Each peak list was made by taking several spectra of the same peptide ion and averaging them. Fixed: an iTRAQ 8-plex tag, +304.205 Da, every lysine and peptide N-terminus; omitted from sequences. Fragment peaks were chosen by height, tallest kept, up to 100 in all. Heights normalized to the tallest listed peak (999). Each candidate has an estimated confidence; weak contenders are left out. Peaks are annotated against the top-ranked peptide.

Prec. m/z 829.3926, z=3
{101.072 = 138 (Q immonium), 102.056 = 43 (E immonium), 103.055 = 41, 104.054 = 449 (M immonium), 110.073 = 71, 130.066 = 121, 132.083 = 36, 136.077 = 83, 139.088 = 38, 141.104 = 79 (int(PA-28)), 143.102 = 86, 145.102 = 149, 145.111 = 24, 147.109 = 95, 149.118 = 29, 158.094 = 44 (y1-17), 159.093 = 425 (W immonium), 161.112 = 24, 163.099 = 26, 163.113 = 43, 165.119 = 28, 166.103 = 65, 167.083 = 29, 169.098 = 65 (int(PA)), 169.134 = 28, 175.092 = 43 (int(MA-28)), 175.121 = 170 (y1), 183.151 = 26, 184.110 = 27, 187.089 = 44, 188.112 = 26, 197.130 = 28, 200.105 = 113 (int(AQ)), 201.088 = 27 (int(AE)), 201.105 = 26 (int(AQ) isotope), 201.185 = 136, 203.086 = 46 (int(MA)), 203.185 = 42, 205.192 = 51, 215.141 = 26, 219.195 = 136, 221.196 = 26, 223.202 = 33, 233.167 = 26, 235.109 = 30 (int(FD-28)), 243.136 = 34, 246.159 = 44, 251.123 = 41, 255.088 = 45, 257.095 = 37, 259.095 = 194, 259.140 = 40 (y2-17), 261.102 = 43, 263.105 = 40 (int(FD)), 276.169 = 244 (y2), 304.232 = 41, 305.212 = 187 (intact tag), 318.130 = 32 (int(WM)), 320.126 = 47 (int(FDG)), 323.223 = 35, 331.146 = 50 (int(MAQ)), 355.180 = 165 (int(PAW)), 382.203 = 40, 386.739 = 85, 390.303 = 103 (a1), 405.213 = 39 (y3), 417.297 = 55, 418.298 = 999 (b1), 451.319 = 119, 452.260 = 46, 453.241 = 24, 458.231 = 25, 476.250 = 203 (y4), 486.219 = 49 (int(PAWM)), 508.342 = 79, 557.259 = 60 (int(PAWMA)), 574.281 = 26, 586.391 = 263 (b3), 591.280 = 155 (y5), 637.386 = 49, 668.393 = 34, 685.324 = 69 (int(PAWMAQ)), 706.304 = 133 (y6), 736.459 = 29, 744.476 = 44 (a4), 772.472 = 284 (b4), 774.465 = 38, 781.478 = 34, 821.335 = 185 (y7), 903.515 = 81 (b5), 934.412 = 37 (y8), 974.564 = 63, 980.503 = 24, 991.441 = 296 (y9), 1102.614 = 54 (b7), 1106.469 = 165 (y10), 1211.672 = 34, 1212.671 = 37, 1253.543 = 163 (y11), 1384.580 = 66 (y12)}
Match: IPAWMAQMFDGLDDDAETR
Match confidence: confident, 99%
Other contenders: none close
Modified residues: only the fixed ones | Elemental formula: C101[13C]7H164N27[15N]O35S2 | Calculated monoisotopic mass: 2485.1561 Da | Order not shown by the fragments: P2-A3, A6-Q7

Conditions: This one is from Escherichia coli. Ion dissociation was performed by HCD.